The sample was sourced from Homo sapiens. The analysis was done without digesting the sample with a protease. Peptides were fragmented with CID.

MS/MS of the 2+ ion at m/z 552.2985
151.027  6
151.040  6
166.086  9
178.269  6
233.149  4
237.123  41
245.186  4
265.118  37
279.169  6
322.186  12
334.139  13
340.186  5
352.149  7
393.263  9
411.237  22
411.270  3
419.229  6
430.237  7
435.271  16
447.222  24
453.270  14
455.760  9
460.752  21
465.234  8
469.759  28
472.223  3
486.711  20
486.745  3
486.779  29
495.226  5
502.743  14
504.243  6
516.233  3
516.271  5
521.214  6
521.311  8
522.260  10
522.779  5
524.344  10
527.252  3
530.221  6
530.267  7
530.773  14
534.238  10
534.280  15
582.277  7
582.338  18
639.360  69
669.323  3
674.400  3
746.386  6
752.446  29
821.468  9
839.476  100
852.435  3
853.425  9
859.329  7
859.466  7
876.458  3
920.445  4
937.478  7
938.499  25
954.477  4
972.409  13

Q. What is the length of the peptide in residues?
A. 9 residues in total.

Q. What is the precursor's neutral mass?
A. The expression (m/z − 1.00728) × 2 evaluates to 1102.582 Da.

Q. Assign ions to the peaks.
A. 166.086 (y1 +F), 322.186 (y2 +R), 435.271 (y3 +L), 582.338 (y4 +F), 639.360 (y5 +G), 752.446 (y6 +I), 839.476 (y7 +S), 265.118 (b2 +TY), 352.149 (b3 +S), 465.234 (b4 +I), 522.260 (b5 +G), 669.323 (b6 +F), 938.499 (b8 +LR), 469.759 (b8++), 821.468 (y7-H2O), 411.237 (y7-H2O++), 334.139 (b3-H2O), 447.222 (b4-H2O), 504.243 (b5-H2O), 460.752 (b8-H2O++), 237.123 (a2)

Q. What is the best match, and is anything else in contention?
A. {"TYSIGFLRF": "very high"}

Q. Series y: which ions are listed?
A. y1, y2, y3, y4, y5, y6 and y7.